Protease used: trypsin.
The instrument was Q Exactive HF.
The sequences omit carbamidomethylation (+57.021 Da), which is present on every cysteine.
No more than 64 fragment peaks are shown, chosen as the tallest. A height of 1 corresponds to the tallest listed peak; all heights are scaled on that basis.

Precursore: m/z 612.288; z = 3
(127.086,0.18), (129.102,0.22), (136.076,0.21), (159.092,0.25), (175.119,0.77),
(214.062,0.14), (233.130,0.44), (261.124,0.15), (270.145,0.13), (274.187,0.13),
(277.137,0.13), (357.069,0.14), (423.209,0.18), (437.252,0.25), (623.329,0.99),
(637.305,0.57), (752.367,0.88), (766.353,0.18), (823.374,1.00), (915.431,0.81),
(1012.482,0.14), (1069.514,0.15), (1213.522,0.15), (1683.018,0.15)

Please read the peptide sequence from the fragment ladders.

The precursor ion at m/z 612.288 carries charge 3+, so its neutral mass is 1833.842 Da.

Beginning at water plus a proton (19.018), read the y ions from the C-terminus:
y1 175.119: +156.101 = R
y2 274.187: +99.068 = V
y3 437.252: +163.065 = Y
y4 623.329: +186.077 = W
y5 752.367: +129.038 = E
y6 915.431: +163.064 = Y
y7 1012.482: +97.051 = P
y8 1069.514: +57.032 = G
MH+ minus the last y ion: 765.34 = an unresolved gap

The b series is read from the N-terminus and starts from a proton (1.007):
b? 423.209: +422.202 = an unresolved gap
b? 637.305: +214.096 = tentatively D + V, order unknown
b? 766.353: +129.048 = E
b? 823.374: +57.021 = G

What the steps support is (422.202 Da)(214.096 Da)EGPYEWYVR; they leave the rest open.

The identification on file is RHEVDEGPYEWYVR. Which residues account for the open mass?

422.202: RHE, 422.203 by calculation
214.096: VD, 214.095 by calculation
Whole peptide: calculated 1833.843 Da, measured 1833.842.

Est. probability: 0.99
Peak assignments: immonium Y 136.08 | immonium W 159.09 | y1 175.12 | PY-28 internal 233.13 | PY internal 261.12 | y2 274.19 | b2-17 277.14 | b3 423.21 | y3 437.25 | y4 623.33 | b5 637.31 | y5 752.37 | b6 766.35 | b7 823.37 | y6 915.43 | y7 1012.48 | y8 1069.51